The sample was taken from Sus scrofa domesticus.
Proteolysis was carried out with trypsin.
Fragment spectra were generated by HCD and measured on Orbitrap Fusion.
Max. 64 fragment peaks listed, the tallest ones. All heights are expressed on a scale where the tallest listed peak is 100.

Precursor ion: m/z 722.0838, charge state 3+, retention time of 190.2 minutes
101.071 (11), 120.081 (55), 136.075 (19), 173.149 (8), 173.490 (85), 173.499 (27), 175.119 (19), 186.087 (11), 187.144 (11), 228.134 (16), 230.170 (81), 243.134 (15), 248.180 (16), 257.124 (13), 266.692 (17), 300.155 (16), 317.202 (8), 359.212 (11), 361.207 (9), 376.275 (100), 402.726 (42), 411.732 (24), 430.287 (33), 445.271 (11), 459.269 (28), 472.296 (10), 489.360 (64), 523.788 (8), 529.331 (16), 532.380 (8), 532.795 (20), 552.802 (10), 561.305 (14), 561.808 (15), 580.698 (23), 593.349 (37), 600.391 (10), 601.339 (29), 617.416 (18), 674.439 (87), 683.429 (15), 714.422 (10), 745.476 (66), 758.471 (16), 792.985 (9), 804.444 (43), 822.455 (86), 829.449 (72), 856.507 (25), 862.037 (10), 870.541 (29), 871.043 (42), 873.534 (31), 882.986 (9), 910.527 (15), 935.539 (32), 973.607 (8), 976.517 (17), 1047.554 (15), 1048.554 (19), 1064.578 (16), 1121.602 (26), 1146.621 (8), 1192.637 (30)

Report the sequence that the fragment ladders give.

From precursor m/z 722.0838 and charge 3+, the neutral mass comes to 2163.230 Da.

y ladder as read from the C-terminus, with water plus a proton (19.018) as the base:
y1 376.275: +357.257 = K(+229.16)
y2 489.360: +113.085 = L/I
y3 617.416: +128.056 = Q
y4 674.439: +57.023 = G
y5 745.476: +71.037 = A
y6 873.534: +128.058 = Q
Mass difference, last y ion to MH+: 1290.70 = residues not identified by this step

The b series is read from the N-terminus and starts from a proton (1.007):
b1 317.202: +316.195 = S with the terminal +229.16
b2 430.287: +113.085 = L/I
b3 593.349: +163.062 = Y
b5 822.455: +229.106 = a gap, perhaps Q + T
b6 935.539: +113.084 = L/I
b7 1064.578: +129.039 = E
b8 1121.602: +57.024 = G
b9 1192.637: +71.035 = A

Joining the ladders at b 1192.637 and y 873.534: 99.07 = V

Sequence with mass gaps: [+229.1629]-SLY[229.106 Da]LEGAVQAGQLK[+229.1629]. Leu and Ile weigh the same, so both are written L.

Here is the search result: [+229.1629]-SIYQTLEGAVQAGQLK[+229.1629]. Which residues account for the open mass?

Gap 229.106 -> QT (229.106)
Its calculated mass is 2163.231 Da, and the precursor gives 2163.230.

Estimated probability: 0.99
Annotation:
101.071,Q immonium
136.075,Y immonium
186.087,int GQ
228.134,int VQ
230.170,cleaved tag
243.134,int LE
257.124,int QAG
300.155,int LEG
317.202,b1+
376.275,y1+
430.287,b2+
489.360,y2+
593.349,b3+
600.391,y3-NH3+
617.416,y3+
674.439,y4+
745.476,y5+
804.444,b5-H2O+
822.455,b5+
856.507,y6-NH3+
873.534,y6+
935.539,b6+
1047.554,b7-NH3+
1048.554,b7-NH3+ M+1
1064.578,b7+
1121.602,b8+
1192.637,b9+
Probable co-eluting peptide: [+229.1629]-EIELDFAVPLK[+229.1629]DVTVPEK[+229.1629]R, 4+, precursor 722.18. Ions: y1+ 175.119, b2+ 472.296, y2+ 532.380, b3+ 601.339, b4+ 714.422, y4+ 758.471, b5+ 829.449, b6+ 976.517, b8+ 1146.621